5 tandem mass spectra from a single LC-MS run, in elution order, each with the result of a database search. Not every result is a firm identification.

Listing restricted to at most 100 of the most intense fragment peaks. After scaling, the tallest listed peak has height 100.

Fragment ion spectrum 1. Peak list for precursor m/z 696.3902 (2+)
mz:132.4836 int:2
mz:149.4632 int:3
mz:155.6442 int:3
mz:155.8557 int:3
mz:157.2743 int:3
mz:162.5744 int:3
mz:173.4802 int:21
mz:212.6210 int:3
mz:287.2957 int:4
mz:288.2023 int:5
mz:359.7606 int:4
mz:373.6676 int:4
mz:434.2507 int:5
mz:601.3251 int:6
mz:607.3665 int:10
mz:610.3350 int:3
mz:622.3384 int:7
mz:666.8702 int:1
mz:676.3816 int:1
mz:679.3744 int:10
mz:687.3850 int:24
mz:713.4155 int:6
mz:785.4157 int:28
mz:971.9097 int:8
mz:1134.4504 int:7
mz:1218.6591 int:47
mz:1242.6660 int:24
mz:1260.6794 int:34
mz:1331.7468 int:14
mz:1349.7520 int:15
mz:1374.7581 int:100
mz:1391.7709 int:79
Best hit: no confident match

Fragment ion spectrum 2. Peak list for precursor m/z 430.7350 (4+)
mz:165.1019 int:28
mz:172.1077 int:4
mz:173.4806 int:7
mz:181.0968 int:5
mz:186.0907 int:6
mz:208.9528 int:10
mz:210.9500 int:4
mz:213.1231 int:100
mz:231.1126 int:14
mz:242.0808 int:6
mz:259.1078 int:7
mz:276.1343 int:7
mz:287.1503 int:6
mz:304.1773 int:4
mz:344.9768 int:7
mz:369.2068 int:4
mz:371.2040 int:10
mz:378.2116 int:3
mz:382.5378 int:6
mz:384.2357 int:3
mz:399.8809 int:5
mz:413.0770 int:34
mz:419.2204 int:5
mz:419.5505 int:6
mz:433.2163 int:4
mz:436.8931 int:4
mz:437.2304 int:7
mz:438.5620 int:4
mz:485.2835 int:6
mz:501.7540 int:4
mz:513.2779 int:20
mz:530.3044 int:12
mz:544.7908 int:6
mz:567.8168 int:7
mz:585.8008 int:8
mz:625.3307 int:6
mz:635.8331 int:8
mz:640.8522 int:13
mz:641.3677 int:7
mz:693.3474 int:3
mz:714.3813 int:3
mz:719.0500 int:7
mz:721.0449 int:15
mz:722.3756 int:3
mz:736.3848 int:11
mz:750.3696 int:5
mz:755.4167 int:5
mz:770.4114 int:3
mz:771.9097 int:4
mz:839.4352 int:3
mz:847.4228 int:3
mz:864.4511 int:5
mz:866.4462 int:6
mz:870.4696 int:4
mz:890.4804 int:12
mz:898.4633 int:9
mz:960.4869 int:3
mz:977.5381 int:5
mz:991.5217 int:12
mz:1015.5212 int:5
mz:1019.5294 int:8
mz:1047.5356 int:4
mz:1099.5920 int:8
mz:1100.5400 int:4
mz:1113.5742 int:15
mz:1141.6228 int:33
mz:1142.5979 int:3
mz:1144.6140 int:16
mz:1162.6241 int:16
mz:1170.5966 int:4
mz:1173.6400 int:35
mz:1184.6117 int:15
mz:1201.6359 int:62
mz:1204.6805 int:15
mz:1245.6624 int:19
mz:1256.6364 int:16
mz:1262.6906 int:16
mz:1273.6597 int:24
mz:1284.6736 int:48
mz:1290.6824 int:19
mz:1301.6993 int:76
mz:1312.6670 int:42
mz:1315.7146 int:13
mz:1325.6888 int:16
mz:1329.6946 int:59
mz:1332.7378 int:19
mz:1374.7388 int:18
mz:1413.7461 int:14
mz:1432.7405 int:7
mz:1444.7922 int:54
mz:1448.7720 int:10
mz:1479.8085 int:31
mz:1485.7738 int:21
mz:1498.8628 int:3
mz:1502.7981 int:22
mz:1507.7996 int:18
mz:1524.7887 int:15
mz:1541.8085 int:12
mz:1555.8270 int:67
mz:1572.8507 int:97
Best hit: none found

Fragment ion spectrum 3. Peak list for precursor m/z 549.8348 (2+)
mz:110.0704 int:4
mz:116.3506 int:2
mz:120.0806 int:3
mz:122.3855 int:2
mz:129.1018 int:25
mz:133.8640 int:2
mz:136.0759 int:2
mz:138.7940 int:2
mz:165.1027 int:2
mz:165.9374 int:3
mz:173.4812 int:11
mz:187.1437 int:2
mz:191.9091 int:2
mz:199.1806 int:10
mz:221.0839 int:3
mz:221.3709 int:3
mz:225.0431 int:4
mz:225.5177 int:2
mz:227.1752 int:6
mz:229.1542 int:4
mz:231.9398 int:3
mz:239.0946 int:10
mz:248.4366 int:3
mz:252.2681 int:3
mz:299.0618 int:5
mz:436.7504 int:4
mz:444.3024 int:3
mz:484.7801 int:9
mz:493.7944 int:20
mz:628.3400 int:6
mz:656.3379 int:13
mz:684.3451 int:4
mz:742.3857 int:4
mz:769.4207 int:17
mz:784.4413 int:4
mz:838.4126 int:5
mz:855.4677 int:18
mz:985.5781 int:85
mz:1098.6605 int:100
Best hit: unidentified

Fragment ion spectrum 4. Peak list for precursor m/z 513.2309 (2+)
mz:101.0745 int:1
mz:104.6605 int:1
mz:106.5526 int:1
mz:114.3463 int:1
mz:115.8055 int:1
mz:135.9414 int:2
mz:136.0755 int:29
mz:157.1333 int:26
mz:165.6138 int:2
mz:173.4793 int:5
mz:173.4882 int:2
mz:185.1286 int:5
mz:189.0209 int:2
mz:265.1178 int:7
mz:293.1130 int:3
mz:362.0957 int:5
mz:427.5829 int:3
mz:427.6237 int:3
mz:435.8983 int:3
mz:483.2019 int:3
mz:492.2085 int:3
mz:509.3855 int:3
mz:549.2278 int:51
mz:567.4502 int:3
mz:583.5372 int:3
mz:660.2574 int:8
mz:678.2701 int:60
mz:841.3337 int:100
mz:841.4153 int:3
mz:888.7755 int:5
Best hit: no confident match

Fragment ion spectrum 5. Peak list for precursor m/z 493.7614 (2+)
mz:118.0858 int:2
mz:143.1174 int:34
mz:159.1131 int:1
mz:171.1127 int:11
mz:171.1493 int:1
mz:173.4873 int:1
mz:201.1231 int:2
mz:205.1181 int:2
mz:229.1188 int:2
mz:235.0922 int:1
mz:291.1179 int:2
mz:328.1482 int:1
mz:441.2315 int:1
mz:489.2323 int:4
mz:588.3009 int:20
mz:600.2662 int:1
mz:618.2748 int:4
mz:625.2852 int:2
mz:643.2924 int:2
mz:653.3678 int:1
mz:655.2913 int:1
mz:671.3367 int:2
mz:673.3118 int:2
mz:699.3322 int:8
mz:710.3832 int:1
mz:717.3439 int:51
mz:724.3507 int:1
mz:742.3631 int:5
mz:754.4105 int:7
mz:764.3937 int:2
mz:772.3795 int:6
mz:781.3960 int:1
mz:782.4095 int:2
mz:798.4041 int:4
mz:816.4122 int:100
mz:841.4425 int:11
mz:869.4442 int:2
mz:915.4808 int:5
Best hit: none found

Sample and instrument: organism=Homo sapiens. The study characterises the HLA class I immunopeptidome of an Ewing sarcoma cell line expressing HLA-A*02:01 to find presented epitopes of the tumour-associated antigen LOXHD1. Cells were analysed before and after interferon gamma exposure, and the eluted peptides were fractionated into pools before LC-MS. The sample: run type: fraction series; strain: SK-N-MC expressing HLA-A*02:01; material: cells; health: Ewing sarcoma; treatment: untreated; extract: HLA class I peptides (bb7.2 immunoprecipitation); fraction: 9. Proteolytic digestion was not part of the sample preparation. Source instrument: Orbitrap Fusion.